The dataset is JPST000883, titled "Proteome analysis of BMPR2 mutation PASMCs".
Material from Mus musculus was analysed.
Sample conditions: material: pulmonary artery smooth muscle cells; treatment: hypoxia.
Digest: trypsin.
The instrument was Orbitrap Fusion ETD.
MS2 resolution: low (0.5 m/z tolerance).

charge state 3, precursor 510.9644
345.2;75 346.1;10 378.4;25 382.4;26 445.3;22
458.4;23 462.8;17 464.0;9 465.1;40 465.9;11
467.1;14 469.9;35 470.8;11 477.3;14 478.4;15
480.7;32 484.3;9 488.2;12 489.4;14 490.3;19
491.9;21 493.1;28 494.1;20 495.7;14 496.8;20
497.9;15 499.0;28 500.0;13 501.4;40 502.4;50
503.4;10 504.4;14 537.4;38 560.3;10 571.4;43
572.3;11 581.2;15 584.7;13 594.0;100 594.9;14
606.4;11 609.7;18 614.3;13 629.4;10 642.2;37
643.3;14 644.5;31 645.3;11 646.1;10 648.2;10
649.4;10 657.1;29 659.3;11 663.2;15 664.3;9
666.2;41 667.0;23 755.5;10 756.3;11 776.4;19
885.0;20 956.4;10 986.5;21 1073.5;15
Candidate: TVFDEAIIAILTPK [0.99]
Molecular formula: C72H119N15O21
Monoisotopic mass: 1529.8705 Da
Precursor mass error: +0.6 ppm
Backbone bonds with an ion: 8 of 13
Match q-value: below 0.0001
Source protein: Rho-related GTP-binding protein RhoQ (Rhoq, Q8R527)
Position in protein: 173-186
Ion assignments:
345.2;75(y3) 346.1;10(?) 378.4;25(y7^2+) 382.4;26(?) 445.3;22(b8^2+ or b4-H2O)
458.4;23(y4) 462.8;17(?) 464.0;9(?) 465.1;40(?) 465.9;11(?)
467.1;14(?) 469.9;35(?) 470.8;11(?) 477.3;14(?) 478.4;15(?)
480.7;32(b9^2+) 484.3;9(?) 488.2;12(?) 489.4;14(?) 490.3;19(?)
491.9;21(?) 493.1;28(?) 494.1;20(?) 495.7;14(?) 496.8;20(?)
497.9;15(?) 499.0;28(?) 500.0;13(?) 501.4;40(?) 502.4;50(?)
503.4;10(?) 504.4;14(?) 537.4;38(b10^2+) 560.3;10(?) 571.4;43(y5)
572.3;11(y5 13C) 581.2;15(?) 584.7;13(?) 594.0;100(b11^2+) 594.9;14(?)
606.4;11(?) 609.7;18(?) 614.3;13(?) 629.4;10(?) 642.2;37(y6)
643.3;14(y6 13C) 644.5;31(b12^2+) 645.3;11(?) 646.1;10(?) 648.2;10(?)
649.4;10(?) 657.1;29(?) 659.3;11(?) 663.2;15(b6) 664.3;9(?)
666.2;41(y12^2+) 667.0;23(?) 755.5;10(y7) 756.3;11(?) 776.4;19(b7)
885.0;20(?) 956.4;10(?) 986.5;21(?) 1073.5;15(b10)